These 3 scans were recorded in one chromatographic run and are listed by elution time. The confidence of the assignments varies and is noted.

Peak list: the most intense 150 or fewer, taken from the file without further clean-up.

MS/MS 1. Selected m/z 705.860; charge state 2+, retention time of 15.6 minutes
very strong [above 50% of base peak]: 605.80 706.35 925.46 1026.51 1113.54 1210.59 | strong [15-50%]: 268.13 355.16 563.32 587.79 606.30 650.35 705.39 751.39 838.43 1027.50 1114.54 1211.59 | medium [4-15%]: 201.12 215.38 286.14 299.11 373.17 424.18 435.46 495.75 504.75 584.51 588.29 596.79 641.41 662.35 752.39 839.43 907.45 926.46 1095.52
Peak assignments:
- 605.80: y11++
- 1026.51: y9+
- 925.46: y8+
- 1113.54: y10+
- 1210.59: y11+
- 606.30: y11++ iso1
- 838.43: y7+
- 268.13: internal PST-H2O
- 650.35: y5+
- 751.39: y6+
- 1114.54: y10+ iso1
- 1211.59: y11+ iso1
- 563.32: y4+
- 926.46: y8+ iso1
- 1095.52: y10-H2O+
- 839.43: y7+ iso1
- 286.14: internal PST
- 504.75: y9-H2O++
- 596.79: y11-H2O++
- 201.12: b2+
- 907.45: y8-H2O+
- 752.39: y6+ iso1
- 662.35: y12++
Interpretation: SLPSTSSTSSTK[+72.0211]R
P(correct): 85%
Next best: another sequence or form (15%)
Protein's organism: Homo sapiens

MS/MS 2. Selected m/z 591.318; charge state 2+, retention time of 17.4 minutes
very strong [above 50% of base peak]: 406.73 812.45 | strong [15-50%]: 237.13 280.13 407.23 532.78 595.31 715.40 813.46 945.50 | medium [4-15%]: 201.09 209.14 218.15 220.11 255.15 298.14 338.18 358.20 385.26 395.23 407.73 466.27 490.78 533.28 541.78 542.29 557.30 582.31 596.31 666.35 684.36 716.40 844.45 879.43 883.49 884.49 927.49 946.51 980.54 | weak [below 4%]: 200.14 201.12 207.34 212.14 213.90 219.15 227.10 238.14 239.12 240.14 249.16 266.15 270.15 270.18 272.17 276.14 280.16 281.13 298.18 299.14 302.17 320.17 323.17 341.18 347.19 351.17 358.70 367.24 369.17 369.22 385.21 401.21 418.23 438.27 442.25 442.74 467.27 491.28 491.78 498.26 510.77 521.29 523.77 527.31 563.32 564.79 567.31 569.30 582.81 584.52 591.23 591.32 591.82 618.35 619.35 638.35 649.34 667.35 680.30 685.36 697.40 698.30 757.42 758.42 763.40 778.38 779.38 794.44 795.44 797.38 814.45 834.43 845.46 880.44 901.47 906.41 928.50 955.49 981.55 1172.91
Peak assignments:
- 406.73: y7++
- 812.45: y7+
- 407.23: y7++ iso1
- 813.46: y7+ iso1
- 280.13: b3-H2O+
- 715.40: y6+
- 595.31: internal PPK[+72.0211]AE
- 218.15: y2+
- 883.49: y8+
- 666.35: internal PPK[+72.0211]AEA
- 407.73: y7++ iso2
- 716.40: y6+ iso1
- 490.78: y9++
- 980.54: y9+
- 201.09: b2+
- 298.14: b3+
- 358.20: y6++
- 395.23: internal PPK[+72.0211]
- 466.27: internal APPK[+72.0211]
- 596.31: internal PPK[+72.0211]AE iso1
- 884.49: y8+ iso1
- 491.28: y9++ iso1
- 618.35: y5+
- 794.44: y7-H2O+
- 498.26: internal PK[+72.0211]AE
- 814.45: y7+ iso2
- 981.55: y9+ iso1
- 418.23: y4+
- 281.13: b3-H2O+ iso1
- 351.17: b4-H2O+
- 667.35: internal PPK[+72.0211]AEA iso1
- 298.18: internal PK[+72.0211]
- 795.44: y7-H2O+ iso1
- 834.43: b8+
- 569.30: internal PK[+72.0211]AEA
- 467.27: internal APPK[+72.0211] iso1
- 442.25: y8++
- 200.14: y2-H2O+
- 347.19: y3+
- 341.18: a4+
- 491.78: y9++ iso2
- 219.15: y2+ iso1
- 369.17: b4+
- 358.70: y6++ iso1
- 266.15: internal PAP
- 299.14: b3+ iso1
- 563.32: internal PAPPK[+72.0211]
- 201.12: y2-NH3+
- 619.35: y5+ iso1
- 401.21: y4-NH3+
- 240.14: internal APA
- 763.40: b7+
- 270.15: a3+
Interpretation: EAPAPPK[+72.0211]AEAK via the M+1 peak
P(correct): 90%
Protein's organism: Homo sapiens

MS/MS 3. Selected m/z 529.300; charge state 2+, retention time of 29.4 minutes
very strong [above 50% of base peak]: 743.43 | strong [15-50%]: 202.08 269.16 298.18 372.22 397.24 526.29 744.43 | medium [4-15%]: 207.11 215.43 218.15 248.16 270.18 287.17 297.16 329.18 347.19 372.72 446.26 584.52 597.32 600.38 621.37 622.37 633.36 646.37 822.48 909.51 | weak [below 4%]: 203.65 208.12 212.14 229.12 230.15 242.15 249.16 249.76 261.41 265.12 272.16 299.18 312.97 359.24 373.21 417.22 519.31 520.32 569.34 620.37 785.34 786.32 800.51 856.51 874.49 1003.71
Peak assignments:
- 743.43: y6+
- 372.22: y6++
- 744.43: y6+ iso1
- 202.08: b3+
- 298.18: internal PK[+72.0211]
- 397.24: internal PK[+72.0211]V
- 526.29: internal PK[+72.0211]VE
- 218.15: y2+
- 446.26: y4+
- 597.32: internal PK[+72.0211]VEA
- 297.16: b4-H2O+
- 372.72: y6++ iso1
- 646.37: y5+
- 270.18: internal PK[+72.0211]-CO
- 347.19: y3+
- 329.18: y3-H2O+
- 229.12: internal VE
- 856.51: y7+
Interpretation: GGSLPK[+72.0211]VEAK
P(correct): 75%
Next best: another sequence or form (25%)

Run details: Sample species: Homo sapiens. HepG2 cell lysates were digested in solution with trypsin. Peptides were enriched with pan anti-Kla or pan anti-Kac antibody beads in NETN buffer, eluted with 0.1% TFA, and analysed label-free on a Q Exactive HF. The sample: strain: HepG2; material: cells; health: hepatoblastoma; genotype: SIRT1 knockout; extract: lysine lactylation peptide enrichment (pan anti-Kla). Proteins were subjected to digestion with trypsin. Acquisition: HCD on Q Exactive HF.